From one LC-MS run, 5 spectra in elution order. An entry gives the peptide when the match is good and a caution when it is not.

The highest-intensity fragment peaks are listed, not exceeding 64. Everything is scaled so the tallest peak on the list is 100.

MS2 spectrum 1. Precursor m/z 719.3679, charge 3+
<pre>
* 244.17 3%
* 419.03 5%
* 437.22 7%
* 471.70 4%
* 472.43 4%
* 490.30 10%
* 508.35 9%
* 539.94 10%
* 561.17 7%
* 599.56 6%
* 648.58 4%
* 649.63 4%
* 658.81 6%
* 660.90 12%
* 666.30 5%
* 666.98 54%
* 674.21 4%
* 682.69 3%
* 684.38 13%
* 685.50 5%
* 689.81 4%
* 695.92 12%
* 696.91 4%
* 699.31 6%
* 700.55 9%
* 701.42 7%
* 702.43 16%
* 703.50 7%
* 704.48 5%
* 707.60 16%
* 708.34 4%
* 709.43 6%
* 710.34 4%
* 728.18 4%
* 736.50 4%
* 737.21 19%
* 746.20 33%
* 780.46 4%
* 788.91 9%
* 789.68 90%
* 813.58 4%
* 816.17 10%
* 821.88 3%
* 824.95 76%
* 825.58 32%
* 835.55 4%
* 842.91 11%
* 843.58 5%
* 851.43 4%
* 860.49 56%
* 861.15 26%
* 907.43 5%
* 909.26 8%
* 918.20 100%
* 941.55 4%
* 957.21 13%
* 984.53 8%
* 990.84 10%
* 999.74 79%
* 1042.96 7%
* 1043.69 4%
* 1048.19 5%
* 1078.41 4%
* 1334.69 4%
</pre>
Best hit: ASYDAASSSLLHK[+6.0201]EPDEVPK[+6.0201] (prob. 0.90)
Calculated mass: 2155.0836 Da | Backbone bonds with an ion: 9 of 19 | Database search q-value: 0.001 | Species: Saccharomyces cerevisiae | Precursor neutral mass: 2155.082 Da
Fragment assignments: y_17++ 918.20, y_14++ 789.68, y_18++ 999.74, y_15++ 824.95, y_16++ 860.49, y_18+++ 666.98, y_13++ 746.20, y_13-H2O++ 737.21, y_12++ 702.43, y_19+++ 695.92, y_18-H2O++ or y_18-NH3++ 990.84, b_5-H2O 490.30, y_15-H2O++ 816.17, b_5 508.35, y_17-H2O++ 909.26, b_6-H2O 561.17, b_4 437.22, y_19++ 1042.96, y_11++ 658.81, b_7 666.30

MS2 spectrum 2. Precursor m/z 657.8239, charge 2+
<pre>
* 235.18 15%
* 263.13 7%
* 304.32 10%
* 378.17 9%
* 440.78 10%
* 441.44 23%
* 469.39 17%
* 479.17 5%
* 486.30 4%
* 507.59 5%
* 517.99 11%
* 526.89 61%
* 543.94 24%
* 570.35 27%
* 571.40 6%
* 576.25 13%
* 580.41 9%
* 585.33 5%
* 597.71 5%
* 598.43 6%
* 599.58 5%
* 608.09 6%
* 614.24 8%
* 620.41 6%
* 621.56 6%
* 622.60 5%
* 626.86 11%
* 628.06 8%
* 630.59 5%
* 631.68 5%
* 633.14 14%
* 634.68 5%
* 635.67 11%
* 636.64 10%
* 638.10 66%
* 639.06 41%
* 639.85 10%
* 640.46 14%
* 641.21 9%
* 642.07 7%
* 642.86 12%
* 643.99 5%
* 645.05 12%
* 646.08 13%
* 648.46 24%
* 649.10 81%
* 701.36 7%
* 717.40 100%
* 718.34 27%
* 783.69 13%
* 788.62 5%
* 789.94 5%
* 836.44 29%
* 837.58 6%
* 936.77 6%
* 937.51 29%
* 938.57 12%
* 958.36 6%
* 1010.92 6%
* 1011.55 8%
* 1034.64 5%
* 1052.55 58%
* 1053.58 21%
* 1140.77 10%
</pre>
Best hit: YVDTLFEHER[+6.0201] (prob. 0.45)
Precursor neutral mass: 1313.633 Da
Fragment assignments: p-H2O++ 649.10, y_8++ 526.89, y_8 1052.55, y_6 836.44, y_7 937.51, y_8 isotope 1053.58, y_7++ 469.39, a_2 235.18, y_4 576.25, y_7 isotope 938.57, b_3 378.17, b_2 263.13, y_6 isotope 837.58, b_4 479.17, y_8-H2O 1034.64

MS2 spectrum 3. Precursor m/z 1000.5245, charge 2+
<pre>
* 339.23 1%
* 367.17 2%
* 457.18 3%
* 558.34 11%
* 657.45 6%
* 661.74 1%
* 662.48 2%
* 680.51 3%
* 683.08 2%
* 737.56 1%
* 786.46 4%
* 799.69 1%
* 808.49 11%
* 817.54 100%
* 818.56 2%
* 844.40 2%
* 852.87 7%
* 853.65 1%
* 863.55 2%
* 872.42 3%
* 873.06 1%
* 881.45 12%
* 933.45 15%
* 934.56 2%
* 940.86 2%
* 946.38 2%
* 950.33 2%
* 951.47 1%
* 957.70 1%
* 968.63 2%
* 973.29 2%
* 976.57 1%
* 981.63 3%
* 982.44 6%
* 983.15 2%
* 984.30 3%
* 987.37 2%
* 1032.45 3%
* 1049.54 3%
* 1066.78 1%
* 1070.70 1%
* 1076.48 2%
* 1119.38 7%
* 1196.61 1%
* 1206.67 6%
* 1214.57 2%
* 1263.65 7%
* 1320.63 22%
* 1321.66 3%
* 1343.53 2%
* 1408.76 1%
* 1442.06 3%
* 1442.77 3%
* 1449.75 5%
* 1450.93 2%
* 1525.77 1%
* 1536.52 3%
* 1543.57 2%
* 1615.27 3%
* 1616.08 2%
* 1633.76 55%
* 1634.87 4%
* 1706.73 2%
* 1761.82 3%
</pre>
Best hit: C[+57.0215]M[+15.9949]VAMAHIGNLPK[+6.0201]FLNR[+6.0201] (prob. 0.15); C[+57.0215]MVAM[+15.9949]AHIGNLPK[+6.0201]FLNR[+6.0201] (prob. 0.15)
The doubt is over which residue is modified.
Precursor neutral mass: 1999.034 Da
Fragment assignments (top candidate): b_7 817.54, y_11 1320.63, y_7-H2O 881.45, y_6 786.46, y_11 isotope 1321.66, b_7 isotope 818.56, b_9 987.37

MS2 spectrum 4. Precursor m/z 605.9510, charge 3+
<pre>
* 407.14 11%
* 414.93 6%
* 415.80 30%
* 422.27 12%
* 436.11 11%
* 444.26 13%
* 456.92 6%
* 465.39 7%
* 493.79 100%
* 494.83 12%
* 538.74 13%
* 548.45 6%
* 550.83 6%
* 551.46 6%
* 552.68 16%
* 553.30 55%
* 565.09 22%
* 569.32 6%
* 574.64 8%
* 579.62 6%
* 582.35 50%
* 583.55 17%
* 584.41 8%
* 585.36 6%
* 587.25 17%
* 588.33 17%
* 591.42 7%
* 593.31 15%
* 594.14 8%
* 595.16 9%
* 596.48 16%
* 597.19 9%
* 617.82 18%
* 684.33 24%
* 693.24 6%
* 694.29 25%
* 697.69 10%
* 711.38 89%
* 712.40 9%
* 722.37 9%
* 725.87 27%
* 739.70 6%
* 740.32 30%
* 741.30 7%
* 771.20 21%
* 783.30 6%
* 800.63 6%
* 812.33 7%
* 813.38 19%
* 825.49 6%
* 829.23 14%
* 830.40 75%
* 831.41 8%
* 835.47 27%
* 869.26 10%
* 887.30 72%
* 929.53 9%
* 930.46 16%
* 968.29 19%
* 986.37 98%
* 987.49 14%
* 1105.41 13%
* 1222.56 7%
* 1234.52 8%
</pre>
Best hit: C[+57.0215]STVYEFVLEC[+57.0215]FQK[+6.0201] (prob. 0.80)
Precursor neutral mass: 1814.831 Da
Fragment assignments: b_8++ 493.79, b_8 986.37, y_6 830.40, b_7 887.30, y_6++ 415.80, b_6 740.32, y_6-NH3 813.38, y_4 588.33, b_5-H2O 593.31, b_8 isotope 987.49, y_8++ 538.74, b_7++ 444.26, y_7 929.53, y_6 isotope 831.41, b_5-H2O isotope 594.14, y_6-H2O 812.33, y_7++ 465.39, b_6 isotope 741.30

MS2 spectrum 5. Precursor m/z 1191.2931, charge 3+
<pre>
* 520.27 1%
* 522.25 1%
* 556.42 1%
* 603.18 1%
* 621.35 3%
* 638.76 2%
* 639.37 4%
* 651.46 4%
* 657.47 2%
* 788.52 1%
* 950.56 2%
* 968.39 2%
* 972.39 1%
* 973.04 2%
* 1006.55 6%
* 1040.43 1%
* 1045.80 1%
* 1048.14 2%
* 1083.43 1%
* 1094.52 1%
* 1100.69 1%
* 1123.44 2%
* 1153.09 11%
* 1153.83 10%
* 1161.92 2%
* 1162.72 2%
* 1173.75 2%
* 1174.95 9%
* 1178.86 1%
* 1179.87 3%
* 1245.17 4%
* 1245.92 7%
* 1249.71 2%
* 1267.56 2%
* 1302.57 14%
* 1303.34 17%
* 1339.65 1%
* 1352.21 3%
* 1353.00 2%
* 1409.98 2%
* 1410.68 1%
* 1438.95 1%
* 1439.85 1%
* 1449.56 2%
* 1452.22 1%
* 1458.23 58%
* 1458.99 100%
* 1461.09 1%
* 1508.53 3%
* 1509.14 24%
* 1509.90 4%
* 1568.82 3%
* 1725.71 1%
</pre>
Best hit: SIKPEIHVGNVSWLFYM[+15.9949]FALQKFTPVSQC[+57.0215]K at M+1 (prob. 0.50); SIKPEIH[+15.9949]VGNVSWLFYMFALQKFTPVSQC[+57.0215]K at M+1 (prob. 0.15); SIKPEIHVGNVSW[+15.9949]LFYMFALQKFTPVSQC[+57.0215]K at M+1 (prob. 0.05)
The doubt is over which residue is modified.
Precursor neutral mass: 3570.857 Da (M+1 peak)
Fragment assignments (top candidate): y_25++ 1509.14, b_22++ 1303.34, b_20++ or b_11 1174.95, b_6-NH3 651.46, y_5 621.35, b_27++ 1568.82

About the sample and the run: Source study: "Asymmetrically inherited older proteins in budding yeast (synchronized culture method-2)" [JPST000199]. In terms of species, the sample is from Saccharomyces cerevisiae. Experimental condition: run type: fraction series; material: daughter cells; time: one synchronized cell cycle from virgin G1 cells; fraction: 5. The protease used was trypsin. The measurements were made on LTQ Orbitrap. MS2 resolution: low (0.5 m/z tolerance).